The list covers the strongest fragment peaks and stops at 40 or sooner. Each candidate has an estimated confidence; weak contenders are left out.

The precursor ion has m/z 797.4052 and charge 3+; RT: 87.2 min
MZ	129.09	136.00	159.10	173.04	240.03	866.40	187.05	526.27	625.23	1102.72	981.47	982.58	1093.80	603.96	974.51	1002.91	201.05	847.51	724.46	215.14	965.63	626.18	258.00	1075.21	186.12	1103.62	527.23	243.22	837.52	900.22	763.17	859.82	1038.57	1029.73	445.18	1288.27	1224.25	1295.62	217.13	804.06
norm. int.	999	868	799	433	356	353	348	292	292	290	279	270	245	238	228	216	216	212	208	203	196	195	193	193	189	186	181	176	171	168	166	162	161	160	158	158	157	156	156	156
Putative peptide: SVEEFEKFVADKDAAVVGFFR, 0.99
Formula: C111H164N26O33 | Calculated mass: 2389.1954 Da | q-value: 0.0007 | From protein: Protein disulfide-isomerase (pdia3.S, Q7ZWU3) | Taxon: Xenopus laevis | Neutral mass: 2389.194 Da | Residues whose order the peaks leave open: S1-V2, E6-V9, A10-K12, G18-R21
Fragment matches: 526.27 = y4; 625.23 = y5; 724.46 = y6; 866.40 = y8; 981.47 = y9; 1295.62 = y12; 900.22 = y16²⁺; 1102.72 = y19²⁺; 187.05 = b2; 445.18 = b4; 603.96 = y11-H2O²⁺; 159.10 = a2

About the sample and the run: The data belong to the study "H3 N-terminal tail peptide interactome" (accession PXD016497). The material is from Xenopus laevis. Recorded for this sample: material: egg extract; extract: biotinylated H3.3 N-terminal tail peptide pull-down, streptavidin beads. The protease used was trypsin. Fragmentation: HCD; instrument: Orbitrap Fusion. Fragments were measured at unit resolution, so match them within 0.5 m/z.